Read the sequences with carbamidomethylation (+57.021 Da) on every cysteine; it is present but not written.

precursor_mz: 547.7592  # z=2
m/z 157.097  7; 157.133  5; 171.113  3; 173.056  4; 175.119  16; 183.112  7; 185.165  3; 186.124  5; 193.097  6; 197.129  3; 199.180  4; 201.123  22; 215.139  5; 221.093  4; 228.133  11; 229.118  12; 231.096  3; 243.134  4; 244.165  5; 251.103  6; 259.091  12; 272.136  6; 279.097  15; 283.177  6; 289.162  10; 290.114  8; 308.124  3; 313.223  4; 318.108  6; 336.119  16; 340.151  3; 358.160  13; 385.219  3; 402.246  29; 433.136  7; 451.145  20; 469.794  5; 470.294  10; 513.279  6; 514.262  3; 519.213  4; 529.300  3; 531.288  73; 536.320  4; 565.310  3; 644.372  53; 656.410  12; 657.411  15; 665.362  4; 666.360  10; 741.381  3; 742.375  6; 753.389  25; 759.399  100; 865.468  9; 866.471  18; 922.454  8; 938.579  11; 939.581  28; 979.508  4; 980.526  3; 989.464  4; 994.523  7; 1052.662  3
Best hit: DGYDIELNR (prob. 0.99)
PTMs: none
Calculated monoisotopic mass: 1093.5040 Da
Precursor error: -0.1 ppm
Cleavages seen: 7 of 8
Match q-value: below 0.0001
From protein: Imidazole glycerol phosphate synthase subunit HisF (hisF, O66567)
Neutral mass: 1093.504 Da
Order taken from the database: D1-G2
Peak assignments:
ion	m/z
y1	175.119
y2	289.162
y3	402.246
y4	531.288
y5	644.372
y6	759.399
y7	922.454
b2	173.056
b3	336.119
b4	451.145
y2-NH3	272.136
y3-NH3	385.219
y4-H2O	513.279
y4-NH3	514.262
y6-H2O	741.381
y6-NH3	742.375
b3-H2O	318.108
b4-H2O	433.136
a3	308.124
internal GY-CO	193.097
internal DI-CO	201.123
internal IE-CO	215.139
internal GY	221.093
internal LN	228.133
internal DI	229.118
internal IE	243.134
internal YD-CO	251.103
internal YD	279.097
internal DIE-H2O	340.151
internal DIE	358.160

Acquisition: Species: Aquifex aeolicus. Conditions of this sample: strain: VF5; material: cells; medium: SME mineral medium with thiosulfate under H2/CO2; time: late exponential phase; extract: total protein extract (5% SDS), S-Trap digestion. The digesting enzyme was trypsin. Instrument and fragmentation method: Q Exactive, HCD.